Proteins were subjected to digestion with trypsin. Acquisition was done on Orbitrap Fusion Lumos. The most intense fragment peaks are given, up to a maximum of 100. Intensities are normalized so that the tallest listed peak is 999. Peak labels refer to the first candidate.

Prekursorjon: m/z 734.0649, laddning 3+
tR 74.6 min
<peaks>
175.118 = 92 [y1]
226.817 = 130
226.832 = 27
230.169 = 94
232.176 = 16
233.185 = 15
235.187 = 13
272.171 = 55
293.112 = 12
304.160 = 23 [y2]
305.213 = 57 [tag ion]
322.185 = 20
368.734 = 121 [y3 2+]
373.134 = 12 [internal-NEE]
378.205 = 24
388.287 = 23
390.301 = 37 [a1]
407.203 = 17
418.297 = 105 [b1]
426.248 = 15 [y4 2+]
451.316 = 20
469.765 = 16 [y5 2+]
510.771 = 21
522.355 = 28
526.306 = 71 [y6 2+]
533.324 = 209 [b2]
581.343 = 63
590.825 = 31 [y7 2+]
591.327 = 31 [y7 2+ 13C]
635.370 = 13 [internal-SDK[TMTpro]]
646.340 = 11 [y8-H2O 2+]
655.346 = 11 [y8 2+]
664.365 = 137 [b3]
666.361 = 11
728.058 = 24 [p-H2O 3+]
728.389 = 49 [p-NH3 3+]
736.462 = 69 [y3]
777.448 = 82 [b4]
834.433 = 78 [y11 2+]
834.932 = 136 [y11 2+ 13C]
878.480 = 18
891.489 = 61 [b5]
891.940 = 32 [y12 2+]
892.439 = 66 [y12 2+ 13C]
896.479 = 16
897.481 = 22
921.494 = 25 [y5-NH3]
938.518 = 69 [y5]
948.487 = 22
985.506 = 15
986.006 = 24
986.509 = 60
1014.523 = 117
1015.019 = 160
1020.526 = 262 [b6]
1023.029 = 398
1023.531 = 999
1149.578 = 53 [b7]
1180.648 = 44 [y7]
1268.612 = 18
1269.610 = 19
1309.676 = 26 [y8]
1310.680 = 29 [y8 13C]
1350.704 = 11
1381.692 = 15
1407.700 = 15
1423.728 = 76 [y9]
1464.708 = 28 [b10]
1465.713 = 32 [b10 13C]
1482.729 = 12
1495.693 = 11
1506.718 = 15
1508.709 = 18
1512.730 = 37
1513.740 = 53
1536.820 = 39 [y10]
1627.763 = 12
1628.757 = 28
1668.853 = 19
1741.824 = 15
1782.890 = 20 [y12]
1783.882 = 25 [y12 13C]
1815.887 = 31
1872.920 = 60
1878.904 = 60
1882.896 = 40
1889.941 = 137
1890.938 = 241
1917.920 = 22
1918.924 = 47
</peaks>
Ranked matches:
  [TMTpro]-LDMLNEELSDK[TMTpro]ER (very strong)
Modified residues: a TMTpro tag on the N-terminus and a TMTpro tag on K11 | Calculated monoisotopic mass: 2199.1702 Da | Matched intensity: 41%